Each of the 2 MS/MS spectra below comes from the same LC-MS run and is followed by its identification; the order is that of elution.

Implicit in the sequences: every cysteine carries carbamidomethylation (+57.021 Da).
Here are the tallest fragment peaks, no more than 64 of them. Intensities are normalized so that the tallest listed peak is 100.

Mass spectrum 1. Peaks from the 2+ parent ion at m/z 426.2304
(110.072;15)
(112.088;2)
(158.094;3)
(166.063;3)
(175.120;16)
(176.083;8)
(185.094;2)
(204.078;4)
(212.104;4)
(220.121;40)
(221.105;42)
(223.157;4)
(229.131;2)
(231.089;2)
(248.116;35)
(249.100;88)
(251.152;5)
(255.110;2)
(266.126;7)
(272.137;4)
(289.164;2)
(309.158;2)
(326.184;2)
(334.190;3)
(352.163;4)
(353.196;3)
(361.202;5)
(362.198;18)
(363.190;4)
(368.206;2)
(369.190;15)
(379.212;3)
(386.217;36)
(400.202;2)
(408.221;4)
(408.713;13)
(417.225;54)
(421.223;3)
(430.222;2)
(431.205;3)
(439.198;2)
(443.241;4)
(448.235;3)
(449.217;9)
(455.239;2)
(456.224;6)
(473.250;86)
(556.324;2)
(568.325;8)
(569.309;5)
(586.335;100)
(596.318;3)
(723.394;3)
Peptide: QHLSPNR
Confidence: 0.99
Theoretical neutral mass: 850.4409 Da; Mass error: +6.2 ppm; Share of listed intensity explained: 78%; Backbone bonds with an ion: 6 of 6
Fragment matches:
ion	m/z
immonium H	110.072
immonium R-NH3	112.088
y1-NH3	158.094
y1	175.120
int SP	185.094
int PN	212.104
int HL-CO	223.157
b2-H2O	248.116
b2-NH3	249.100
int HL	251.152
b2	266.126
y2-NH3	272.137
y2	289.164
y6-H2O^2	353.196
b3-H2O	361.202
y6^2	362.198
y3-H2O	368.206
y3-NH3	369.190
b3	379.212
y3	386.217
precursor-H2O^2	417.225
b4-H2O	448.235
b4-NH3	449.217
y4-H2O	455.239
y4-NH3	456.224
y4	473.250
y5-H2O	568.325
y5-NH3	569.309
y5	586.335
y6	723.394

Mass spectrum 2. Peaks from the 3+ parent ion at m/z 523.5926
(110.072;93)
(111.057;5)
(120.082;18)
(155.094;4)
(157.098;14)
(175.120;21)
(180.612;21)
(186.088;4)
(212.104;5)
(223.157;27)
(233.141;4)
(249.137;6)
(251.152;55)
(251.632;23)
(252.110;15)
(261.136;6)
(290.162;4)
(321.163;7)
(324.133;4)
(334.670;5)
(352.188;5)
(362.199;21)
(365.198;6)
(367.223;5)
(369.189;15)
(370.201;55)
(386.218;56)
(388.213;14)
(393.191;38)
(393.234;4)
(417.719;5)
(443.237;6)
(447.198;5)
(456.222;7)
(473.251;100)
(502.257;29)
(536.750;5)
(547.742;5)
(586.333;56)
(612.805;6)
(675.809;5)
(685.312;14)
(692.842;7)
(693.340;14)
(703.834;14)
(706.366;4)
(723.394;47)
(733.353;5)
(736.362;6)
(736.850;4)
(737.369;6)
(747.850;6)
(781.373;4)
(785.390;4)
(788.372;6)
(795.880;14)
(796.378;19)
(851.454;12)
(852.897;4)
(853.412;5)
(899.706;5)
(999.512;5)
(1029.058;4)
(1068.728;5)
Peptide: PSSGQNFQHLSPNR
Confidence: 0.99
Theoretical neutral mass: 1567.7492 Da; Mass error: +4.3 ppm; Share of listed intensity explained: 58%; Backbone bonds with an ion: 8 of 13
Fragment matches:
ion	m/z
immonium H	110.072
immonium F	120.082
a2	157.098
y1	175.120
int GQ	186.088
int PN	212.104
int HL-CO	223.157
int HL	251.152
y6^2	362.199
y3-NH3	369.189
y3	386.218
y7-NH3^2	417.719
int GQNF	447.198
y4-NH3	456.222
y4	473.251
y5	586.333
y12^2	692.842
y6-NH3	706.366
y6	723.394
y13^2	736.362
y7	851.454

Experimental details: This one is from Homo sapiens. Fragmentation: HCD.